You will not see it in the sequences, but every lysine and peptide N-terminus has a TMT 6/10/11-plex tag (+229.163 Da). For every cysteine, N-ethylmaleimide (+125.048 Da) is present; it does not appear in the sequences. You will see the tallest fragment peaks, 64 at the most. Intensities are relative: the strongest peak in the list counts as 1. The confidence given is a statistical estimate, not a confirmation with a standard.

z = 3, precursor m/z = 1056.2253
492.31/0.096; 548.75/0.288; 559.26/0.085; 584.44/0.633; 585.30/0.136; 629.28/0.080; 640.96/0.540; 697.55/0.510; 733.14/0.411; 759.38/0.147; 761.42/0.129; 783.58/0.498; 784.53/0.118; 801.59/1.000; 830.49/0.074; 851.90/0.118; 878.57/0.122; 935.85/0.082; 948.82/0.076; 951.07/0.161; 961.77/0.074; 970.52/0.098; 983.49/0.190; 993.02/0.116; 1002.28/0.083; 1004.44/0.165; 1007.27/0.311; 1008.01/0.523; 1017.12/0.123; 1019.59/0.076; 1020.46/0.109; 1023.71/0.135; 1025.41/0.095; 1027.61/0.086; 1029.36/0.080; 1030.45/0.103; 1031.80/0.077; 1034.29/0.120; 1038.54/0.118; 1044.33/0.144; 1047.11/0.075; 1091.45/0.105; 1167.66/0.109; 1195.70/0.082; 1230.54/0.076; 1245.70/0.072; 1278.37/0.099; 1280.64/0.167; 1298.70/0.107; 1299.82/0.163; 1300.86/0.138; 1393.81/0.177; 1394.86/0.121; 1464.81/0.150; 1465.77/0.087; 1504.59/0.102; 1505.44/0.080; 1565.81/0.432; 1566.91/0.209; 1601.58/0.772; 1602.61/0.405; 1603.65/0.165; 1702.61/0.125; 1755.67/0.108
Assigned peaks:
559.26	y(4)
759.38	y(6) +SL
830.49	y(7) +A
1278.37	y(11)
1504.59	y(13) +PE
1601.58	y(14) +P
801.59	y(14)²⁺
1702.61	y(15) +T
851.90	y(15)²⁺
983.49	b(7)
492.31	b(7)²⁺
548.75	b(8)²⁺ +L
1167.66	b(9) +A
584.44	b(9)²⁺
1280.64	b(10) +L
640.96	b(10)²⁺
1393.81	b(11) +I
697.55	b(11)²⁺
1464.81	b(12) +A
733.14	b(12)²⁺
1565.81	b(13) +T
783.58	b(13)²⁺
878.57	y(16)-H2O²⁺
1298.70	y(24)-H2O²⁺
1195.70	b(21)-H2O²⁺
1394.86	b(11)+i
1465.77	b(12)+i
1505.44	y(13)+i
1566.91	b(13)+i
1602.61	y(14)+i
Proposed sequence: LPLTEAELALIATPPEDSDMASLQQQR
Confidence in the match: 99%
Mods: only the fixed ones | Intensity explained: 65% | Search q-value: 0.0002 | Source protein: Perilipin-3 (Plin3, Q9DBG5) | Taxon: Mus musculus

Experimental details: Species of origin: Mus musculus. Proteins were digested with trypsin. Precursors were fragmented using CID; instrument: LTQ Orbitrap Velos. Low-resolution MS/MS; allow 0.5 m/z on fragment masses.